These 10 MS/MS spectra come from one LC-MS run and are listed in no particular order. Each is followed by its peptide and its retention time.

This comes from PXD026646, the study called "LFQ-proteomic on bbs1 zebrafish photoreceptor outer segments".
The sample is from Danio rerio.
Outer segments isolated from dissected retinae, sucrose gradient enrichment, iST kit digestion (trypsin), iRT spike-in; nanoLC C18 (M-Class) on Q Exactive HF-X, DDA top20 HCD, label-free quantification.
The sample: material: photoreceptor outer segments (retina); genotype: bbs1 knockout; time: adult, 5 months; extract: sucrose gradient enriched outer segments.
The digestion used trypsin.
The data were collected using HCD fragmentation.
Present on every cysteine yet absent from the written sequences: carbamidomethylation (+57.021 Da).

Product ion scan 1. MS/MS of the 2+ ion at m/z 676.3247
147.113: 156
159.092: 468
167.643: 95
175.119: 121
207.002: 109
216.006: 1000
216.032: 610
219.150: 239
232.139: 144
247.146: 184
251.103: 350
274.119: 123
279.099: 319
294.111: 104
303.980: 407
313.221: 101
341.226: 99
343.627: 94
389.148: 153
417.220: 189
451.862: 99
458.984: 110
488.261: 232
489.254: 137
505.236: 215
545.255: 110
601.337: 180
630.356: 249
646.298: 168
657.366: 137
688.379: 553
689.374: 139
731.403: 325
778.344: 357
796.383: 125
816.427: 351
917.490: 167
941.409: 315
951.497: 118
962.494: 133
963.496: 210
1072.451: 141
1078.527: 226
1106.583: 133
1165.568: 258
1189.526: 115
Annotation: y1 +R at 175.119 | y3 +NQ at 417.220 | y4 +A at 488.261 | y5 +L at 601.337 | y6 +S at 688.379 | y7 +Q at 816.427 | y8 +F at 963.496 | y9 +D at 1078.527 | y10 +S at 1165.568 | b2 +WS at 274.119 | b3 +D at 389.148 | imm. W at 159.092
Ranked matches:
#1 WSDFQSLANQR (99%)
Probable second peptide in the scan: DYMYSWGSEGR, 2+, precursor 675.78. Ions: y2 at 232.139 | b2 at 279.099 | y5 at 505.236 | y7 at 778.344 | y8 at 941.409 | y9 at 1072.451
Eluted at 59.2 min

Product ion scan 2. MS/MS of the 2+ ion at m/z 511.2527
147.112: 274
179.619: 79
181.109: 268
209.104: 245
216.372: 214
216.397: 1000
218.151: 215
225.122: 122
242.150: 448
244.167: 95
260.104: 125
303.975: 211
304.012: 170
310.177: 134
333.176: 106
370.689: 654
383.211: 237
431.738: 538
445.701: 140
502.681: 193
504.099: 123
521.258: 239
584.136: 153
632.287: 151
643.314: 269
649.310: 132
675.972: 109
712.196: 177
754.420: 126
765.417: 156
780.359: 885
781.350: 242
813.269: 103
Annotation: y1 +K at 147.112 | y2 +A at 218.151 | y3 +D at 333.176 | y5 +ST at 521.258 | y6 +Q at 649.310 | y7 +M at 780.359 | b2 +LQ at 242.150 | y4-NH3++ at 209.104 | y6-NH3 at 632.287 | y8-H2O++ at 445.701 | b2-NH3 at 225.122
Ranked matches:
#1 LQMQSTDAK (99%)
Eluted at 21.0 min

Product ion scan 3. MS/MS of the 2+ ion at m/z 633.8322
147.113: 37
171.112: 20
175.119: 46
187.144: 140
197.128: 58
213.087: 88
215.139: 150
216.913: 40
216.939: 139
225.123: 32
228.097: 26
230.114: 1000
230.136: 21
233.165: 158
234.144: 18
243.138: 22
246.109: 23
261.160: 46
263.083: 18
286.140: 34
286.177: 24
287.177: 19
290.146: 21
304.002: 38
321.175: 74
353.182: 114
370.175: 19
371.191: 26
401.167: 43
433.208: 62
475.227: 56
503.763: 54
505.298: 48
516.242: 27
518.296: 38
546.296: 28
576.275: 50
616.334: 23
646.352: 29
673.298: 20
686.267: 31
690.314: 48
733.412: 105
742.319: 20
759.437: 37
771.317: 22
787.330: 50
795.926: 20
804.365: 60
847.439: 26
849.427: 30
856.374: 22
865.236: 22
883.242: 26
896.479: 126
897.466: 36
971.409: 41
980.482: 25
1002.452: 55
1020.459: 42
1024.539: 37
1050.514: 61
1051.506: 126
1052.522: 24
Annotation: y1 +K at 147.113 | y2 +S at 234.144 | y3 +S at 321.175 | y5 +AI at 505.298 | y7 +VE at 733.412 | y8 +Y at 896.479 | y9 +Q at 1024.539 | b2 +EL at 243.138 | b3 +Q at 371.191 | y6-H2O at 616.334 | y9-H2O++ at 503.763 | b2-H2O at 225.123 | b3-H2O at 353.182 | b4-H2O at 516.242 | a2 at 215.139
Ranked matches:
#1 ELQYVEAISSK (99%)
Eluted at 56.5 min

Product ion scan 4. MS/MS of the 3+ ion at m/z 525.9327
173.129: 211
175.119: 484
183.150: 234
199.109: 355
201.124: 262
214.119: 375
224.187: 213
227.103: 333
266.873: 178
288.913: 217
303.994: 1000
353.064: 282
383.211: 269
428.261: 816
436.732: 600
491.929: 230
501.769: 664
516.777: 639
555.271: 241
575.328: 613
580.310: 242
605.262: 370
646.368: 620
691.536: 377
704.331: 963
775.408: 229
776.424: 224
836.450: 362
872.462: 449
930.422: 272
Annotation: y1 +R at 175.119 | y4 +GPV at 428.261 | y5 +F at 575.328 | y6 +A at 646.368 | y7 +E at 775.408 | y8 +P at 872.462 | y8++ at 436.732 | b5 at 605.262 | b6 +V at 704.331 | b8 +PE at 930.422 | b2-NH3 at 199.109 | internal-PE at 227.103
Ranked matches:
#1 KSEMEVPEAFGPVR (99%)
Eluted at 61.2 min

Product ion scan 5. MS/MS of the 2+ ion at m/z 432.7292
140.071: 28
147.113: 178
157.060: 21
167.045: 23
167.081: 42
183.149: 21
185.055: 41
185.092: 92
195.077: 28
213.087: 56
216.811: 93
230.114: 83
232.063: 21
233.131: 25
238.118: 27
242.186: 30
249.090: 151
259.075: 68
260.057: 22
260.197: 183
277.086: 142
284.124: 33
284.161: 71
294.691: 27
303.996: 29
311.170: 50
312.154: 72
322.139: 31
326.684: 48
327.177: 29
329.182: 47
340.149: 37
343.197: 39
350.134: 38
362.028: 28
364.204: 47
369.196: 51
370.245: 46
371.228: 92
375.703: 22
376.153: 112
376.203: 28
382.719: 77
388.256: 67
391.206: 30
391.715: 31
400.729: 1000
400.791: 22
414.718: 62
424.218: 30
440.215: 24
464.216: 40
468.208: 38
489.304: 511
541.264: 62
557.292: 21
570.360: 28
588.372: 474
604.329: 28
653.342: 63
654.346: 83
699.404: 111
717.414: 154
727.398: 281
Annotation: y1 +K at 147.113 | y2 +L at 260.197 | y3 +Q at 388.256 | y4 +T at 489.304 | y5 +V at 588.372 | y5++ at 294.691 | y6 +E at 717.414 | b2 +M(+15.99)E at 277.086 | b3 +V at 376.153 | y2-H2O at 242.186 | y3-H2O at 370.245 | y3-NH3 at 371.228 | y5-H2O at 570.360 | y6-H2O at 699.404 | b2-CH4SO at 213.087 | b2-H2O at 259.075 | b3-CH4SO at 312.154 | b5-CH4SO at 541.264 | b6-CH4SO at 654.346 | a2 at 249.090 | p-CH4SO++ at 400.729 | p-NH3++ at 424.218 | internal-TQ at 230.114 | internal-VTQ-H2O at 311.170 | internal-VTQ at 329.182 | internal-TQL at 343.197
Ranked matches:
#1 M(+15.99)EVTQLK (99%)
Eluted at 23.6 min

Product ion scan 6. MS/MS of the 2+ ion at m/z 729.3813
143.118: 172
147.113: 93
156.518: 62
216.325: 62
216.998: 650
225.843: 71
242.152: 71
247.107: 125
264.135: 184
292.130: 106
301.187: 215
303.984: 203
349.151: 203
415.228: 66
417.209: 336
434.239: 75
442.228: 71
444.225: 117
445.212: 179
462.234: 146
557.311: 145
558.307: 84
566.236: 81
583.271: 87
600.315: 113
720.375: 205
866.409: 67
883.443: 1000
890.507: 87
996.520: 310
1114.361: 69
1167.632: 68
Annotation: y1 +K at 147.113 | y3 +PG at 301.187 | y4 +N at 415.228 | y6 +NA at 600.315 | y8 +PW at 883.443 | y8++ at 442.228 | y9 +I at 996.520 | b2 +QY at 292.130 | b3 +G at 349.151 | b4 +I at 462.234 | y8-NH3 at 866.409 | b4-H2O at 444.225 | b4-NH3 at 445.212 | b5-H2O at 557.311 | a2 at 264.135 | a4 at 434.239 | p-H2O++ at 720.375
Ranked matches:
#1 QYGIIPWNANPGK (99%)
Eluted at 75.8 min

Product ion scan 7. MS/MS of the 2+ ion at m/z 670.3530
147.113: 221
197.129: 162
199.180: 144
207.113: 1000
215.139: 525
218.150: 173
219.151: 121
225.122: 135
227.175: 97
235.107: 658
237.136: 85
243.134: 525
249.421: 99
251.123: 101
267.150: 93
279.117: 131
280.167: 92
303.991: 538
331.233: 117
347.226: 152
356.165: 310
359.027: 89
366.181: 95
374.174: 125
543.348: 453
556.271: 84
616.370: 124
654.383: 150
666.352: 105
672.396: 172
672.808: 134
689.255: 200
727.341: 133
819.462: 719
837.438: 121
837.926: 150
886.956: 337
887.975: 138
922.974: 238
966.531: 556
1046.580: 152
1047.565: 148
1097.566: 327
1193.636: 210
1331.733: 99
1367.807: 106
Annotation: y1 +K at 147.113 | y3 +TV at 347.226 | y5 +PV at 543.348 | y6 +E at 672.396 | y7 +F at 819.462 | y8 +F at 966.531 | y9 +M at 1097.566 | b2 +EL at 243.134 | b3 +M at 374.174 | y6-H2O at 654.383 | y10-NH3 at 1193.636 | b2-H2O at 225.122 | b3-H2O at 356.165 | a2 at 215.139 | internal-PV at 197.129 | internal-MF-CO at 251.123 | internal-MF at 279.117
Ranked matches:
#1 ELMFFEPVTVK (99%)
Eluted at 96.1 min

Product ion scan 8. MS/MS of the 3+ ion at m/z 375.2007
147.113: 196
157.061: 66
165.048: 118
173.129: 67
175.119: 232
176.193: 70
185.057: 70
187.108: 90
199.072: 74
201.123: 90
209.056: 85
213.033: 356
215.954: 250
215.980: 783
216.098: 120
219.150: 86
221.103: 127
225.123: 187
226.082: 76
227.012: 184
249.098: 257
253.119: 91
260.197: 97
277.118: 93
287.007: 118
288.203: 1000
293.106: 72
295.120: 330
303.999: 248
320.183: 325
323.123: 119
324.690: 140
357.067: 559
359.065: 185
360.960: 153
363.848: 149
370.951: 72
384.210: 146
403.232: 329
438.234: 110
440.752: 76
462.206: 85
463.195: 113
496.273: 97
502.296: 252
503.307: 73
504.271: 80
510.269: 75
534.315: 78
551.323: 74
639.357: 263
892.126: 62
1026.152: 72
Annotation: y1 +R at 175.119 | y2 +L at 288.203 | y3 +D at 403.232 | y4 +V at 502.296 | y5 +H at 639.357 | y5++ at 320.183 | y6++ +Q at 384.210 | y7++ +L at 440.752 | y8-H2O++ at 496.273 | b2-H2O at 226.082 | a2 at 216.098
Ranked matches:
#1 NELQHVDLR (99%)
Eluted at 34.3 min

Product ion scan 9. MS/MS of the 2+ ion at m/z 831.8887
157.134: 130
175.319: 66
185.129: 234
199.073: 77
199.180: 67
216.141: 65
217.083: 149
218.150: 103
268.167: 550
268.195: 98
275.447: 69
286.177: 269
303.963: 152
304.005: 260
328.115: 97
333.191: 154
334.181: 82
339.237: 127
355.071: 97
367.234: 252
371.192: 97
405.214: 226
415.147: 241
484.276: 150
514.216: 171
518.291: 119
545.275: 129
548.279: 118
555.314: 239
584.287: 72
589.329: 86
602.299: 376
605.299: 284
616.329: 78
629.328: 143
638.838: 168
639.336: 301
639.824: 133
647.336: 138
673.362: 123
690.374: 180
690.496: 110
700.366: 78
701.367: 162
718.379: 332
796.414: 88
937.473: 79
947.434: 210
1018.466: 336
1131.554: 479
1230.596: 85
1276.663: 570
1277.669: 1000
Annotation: y2 +WK at 333.191 | y4 +PD at 545.275 | y5 +G at 602.299 | y6 +V at 701.367 | y8 +DM at 947.434 | y9 +A at 1018.466 | y10 +I at 1131.554 | b2 +DT at 217.083 | y5-H2O at 584.287 | b2-H2O at 199.073 | b3-H2O at 328.115 | b4-H2O at 415.147 | b5-H2O at 514.216
Ranked matches:
#1 DTESVIADMVGPDWK (99%)
Eluted at 94.1 min

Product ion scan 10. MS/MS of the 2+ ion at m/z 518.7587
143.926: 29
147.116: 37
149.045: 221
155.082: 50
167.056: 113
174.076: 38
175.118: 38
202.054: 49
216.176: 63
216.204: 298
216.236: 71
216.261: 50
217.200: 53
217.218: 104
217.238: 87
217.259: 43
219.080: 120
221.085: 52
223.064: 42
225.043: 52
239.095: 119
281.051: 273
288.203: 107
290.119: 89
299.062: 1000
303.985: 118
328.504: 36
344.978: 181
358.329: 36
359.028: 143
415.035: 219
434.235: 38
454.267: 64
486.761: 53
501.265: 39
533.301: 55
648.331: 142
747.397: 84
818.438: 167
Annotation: y1 +R at 175.118 | y4 +ATS at 434.235 | y5 +V at 533.301 | y6 +D at 648.331 | y7 +V at 747.397 | y8 +A at 818.438 | b2 +AM(+15.99) at 219.080 | b3 +A at 290.119 | b2-CH4SO at 155.082 | p-CH4SO++ at 486.761
Ranked matches:
#1 AM(+15.99)AVDVATSR (99%)
Eluted at 24.3 min